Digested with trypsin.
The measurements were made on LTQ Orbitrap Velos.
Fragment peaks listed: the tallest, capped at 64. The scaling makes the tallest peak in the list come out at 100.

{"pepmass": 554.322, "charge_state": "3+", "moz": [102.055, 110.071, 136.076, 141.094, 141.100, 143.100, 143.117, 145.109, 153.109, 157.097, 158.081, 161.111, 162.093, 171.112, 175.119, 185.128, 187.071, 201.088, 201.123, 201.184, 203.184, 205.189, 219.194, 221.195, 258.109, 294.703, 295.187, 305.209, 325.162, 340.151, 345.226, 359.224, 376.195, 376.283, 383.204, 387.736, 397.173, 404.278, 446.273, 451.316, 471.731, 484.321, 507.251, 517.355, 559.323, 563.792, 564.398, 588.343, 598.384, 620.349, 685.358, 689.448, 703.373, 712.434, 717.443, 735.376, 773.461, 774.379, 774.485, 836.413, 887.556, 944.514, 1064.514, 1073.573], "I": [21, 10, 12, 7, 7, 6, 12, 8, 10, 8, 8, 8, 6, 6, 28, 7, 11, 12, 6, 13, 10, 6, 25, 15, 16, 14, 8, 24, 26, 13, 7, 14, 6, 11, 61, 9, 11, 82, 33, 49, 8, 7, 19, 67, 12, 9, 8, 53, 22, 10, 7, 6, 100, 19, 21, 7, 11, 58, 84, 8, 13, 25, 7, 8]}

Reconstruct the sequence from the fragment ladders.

From precursor m/z 554.322 and charge 3+, the neutral mass comes to 1659.944 Da.

y ladder (C-terminus first), start = water + proton (19.018):
y1 175.119: +156.101 = R
y3 345.226: +170.107 = possibly A + V, or G + L/I
y4 446.273: +101.047 = T
y6 588.343: +142.070 = tentatively A + A
y7 703.373: +115.030 = D
y? 944.514: +241.141 = possibly L/I + Q
y? 1073.573: +129.059 = tentatively E
Last y -> MH+ (whole peptide): 587.38 = a gap, left open

b ions in order from the N-terminus, measured from a proton (1.007):
b1 404.278: +403.271 = V with the terminal +304.21
b2 517.355: +113.077 = L/I
b4 717.443: +200.088 = possibly A + E
b6 887.556: +170.113 = possibly A + V, or G + L/I

b 517.355 plus y 1073.573 differs from the neutral mass plus two protons by 71.03 = A
b 887.556 plus y 703.373 differs from the neutral mass plus two protons by 71.03 = A

Putting the steps together: [iTRAQ8plex]-VLA<gap 129.059><gap 170.113>AD<gap 142.070>T<gap 170.107>R. This is not a full sequence. Leu and Ile weigh the same, so both are written L.

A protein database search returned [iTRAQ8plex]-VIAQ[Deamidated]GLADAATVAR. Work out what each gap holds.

Q[Deamidated] accounts for the 129.059 gap (calc. 129.043).
GL accounts for the 170.113 gap (calc. 170.106).
AA accounts for the 142.070 gap (calc. 142.074).
VA accounts for the 170.107 gap (calc. 170.106).
Whole peptide: calculated 1659.946 Da, measured 1659.944.

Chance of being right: 0.99
Ions assigned: 175.12 y_1, 258.11 int AQ[Deamidated]G, 345.23 y_3, 376.28 a_1, 404.28 b_1, 446.27 y_4, 517.36 b_2, 563.79 y_12-18^2, 588.34 y_6, 620.35 y_13-18^2, 685.36 y_7-18, 689.45 a_4, 703.37 y_7, 717.44 b_4, 887.56 b_6, 944.51 y_10, 1073.57 y_11